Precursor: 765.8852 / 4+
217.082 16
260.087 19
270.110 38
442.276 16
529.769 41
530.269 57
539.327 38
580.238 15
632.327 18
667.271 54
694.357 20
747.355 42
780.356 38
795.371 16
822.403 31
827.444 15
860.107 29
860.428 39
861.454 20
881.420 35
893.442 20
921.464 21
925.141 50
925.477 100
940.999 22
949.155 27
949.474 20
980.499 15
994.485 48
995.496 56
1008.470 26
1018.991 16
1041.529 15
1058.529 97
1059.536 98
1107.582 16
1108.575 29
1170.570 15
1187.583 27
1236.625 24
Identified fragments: 580.24: y5, 667.27: y6, 780.36: y7, 893.44: y8, 1008.47: y9, 1018.99: y18++, 925.14: y25+++, 217.08: b2, 270.11: b3-H2O, 925.48: y25+++ isotope
Plausible peptides:
1) DTAPVLEGLKGEEITKEEIDILSDAC(cam)SK, probability 0.90
Modifications: carbamidomethylation on C26; Mass error: -3.4 ppm; Matched intensity: 28%

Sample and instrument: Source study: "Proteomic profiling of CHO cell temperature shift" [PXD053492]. Source organism: Cricetulus griseus. Recorded for this sample: strain: CHO-K1 (monoclonal antibody producing); material: cells; medium: SFM-II; treatment: temperature shift to 31 °C. Digestion enzyme: trypsin. Precursors were fragmented using HCD; instrument: Orbitrap Eclipse.